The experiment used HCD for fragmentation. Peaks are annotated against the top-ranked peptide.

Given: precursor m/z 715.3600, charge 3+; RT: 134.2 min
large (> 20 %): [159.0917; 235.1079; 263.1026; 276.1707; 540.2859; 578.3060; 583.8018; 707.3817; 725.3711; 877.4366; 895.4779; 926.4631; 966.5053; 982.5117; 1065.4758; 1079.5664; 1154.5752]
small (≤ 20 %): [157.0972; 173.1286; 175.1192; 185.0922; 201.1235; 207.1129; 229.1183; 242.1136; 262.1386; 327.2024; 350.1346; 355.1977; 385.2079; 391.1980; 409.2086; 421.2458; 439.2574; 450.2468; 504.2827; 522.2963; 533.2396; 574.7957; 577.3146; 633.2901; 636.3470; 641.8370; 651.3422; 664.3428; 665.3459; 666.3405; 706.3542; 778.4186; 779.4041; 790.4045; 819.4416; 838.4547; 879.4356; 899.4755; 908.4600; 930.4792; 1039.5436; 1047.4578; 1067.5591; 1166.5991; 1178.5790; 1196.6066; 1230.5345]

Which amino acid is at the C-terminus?
Arginine, R.

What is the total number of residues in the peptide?
18 amino acid residues.

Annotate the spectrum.
175.1192 y1 +R
450.2468 y3 +FQ
578.3060 y5 +GA
725.3711 y6 +F
838.4547 y7 +I
895.4779 y8 +G
982.5117 y9 +S
1079.5664 y10 +P
540.2859 y10²⁺
1166.5991 y11 +S
583.8018 y11²⁺
574.7957 y11-H2O²⁺
242.1136 int PSG
350.1346 int DFS
355.1977 int PSGI
159.0917 imm(W)

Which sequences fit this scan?
WILM[Oxidation]RDFSPSGIFGAFQR 90%

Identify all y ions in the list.
y1, y3, y5, y6, y7, y8, y9, y10 and y11.